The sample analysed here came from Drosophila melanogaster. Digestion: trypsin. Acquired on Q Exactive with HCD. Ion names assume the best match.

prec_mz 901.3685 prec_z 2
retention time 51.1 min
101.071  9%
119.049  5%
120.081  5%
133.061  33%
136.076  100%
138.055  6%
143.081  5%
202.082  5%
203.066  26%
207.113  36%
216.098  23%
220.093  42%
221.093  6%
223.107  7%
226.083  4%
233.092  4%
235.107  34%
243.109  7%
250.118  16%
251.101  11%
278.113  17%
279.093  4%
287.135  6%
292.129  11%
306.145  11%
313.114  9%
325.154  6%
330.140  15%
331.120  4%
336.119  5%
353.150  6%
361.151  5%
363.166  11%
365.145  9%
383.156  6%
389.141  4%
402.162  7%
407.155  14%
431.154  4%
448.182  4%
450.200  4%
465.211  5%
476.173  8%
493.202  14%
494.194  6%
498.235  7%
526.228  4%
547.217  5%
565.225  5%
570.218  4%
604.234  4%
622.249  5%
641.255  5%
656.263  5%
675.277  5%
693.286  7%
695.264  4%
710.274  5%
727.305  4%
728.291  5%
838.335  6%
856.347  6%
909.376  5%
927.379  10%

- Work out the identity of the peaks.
  133.061: y1 | 220.093: y2 | 383.156: y3 | 235.107: b2 | 306.145: b3 | 363.166: b4 | 526.228: b5 | 641.255: b6 | 728.291: b7 | 856.347: b8 | 927.379: b9 | 202.082: y2-H2O | 203.066: y2-NH3 | 365.145: y3-H2O | 695.264: y6-NH3 | 710.274: b7-H2O | 838.335: b8-H2O | 909.376: b9-H2O | 207.113: a2 | 498.235: a5 | 216.098: int(SQ) | 221.093: int(GY) | 223.107: int(YS-CO) | 233.092: int(YS-H2O) | 243.109: int(QN) | 250.118: int(NY-CO) | 251.101: int(YS) | 278.113: int(NY) | 287.135: int(SQA) | 292.129: int(YAG) | 330.140: int(SQN) | 336.119: int(GYD) | 402.162: int(DSQA) | 407.155: int(AGYD) | 450.200: int(SQAY) | 493.202: int(YSQN) | 101.071: imm Q | 136.076: imm Y

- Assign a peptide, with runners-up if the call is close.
  AYAGYDSQAYSQNYSN
Confidence: 99%

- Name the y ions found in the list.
  y1, y2 and y3.

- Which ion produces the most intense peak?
  The ion imm Y gives the peak at m/z 136.076; it corresponds to the immonium ion of tyrosine.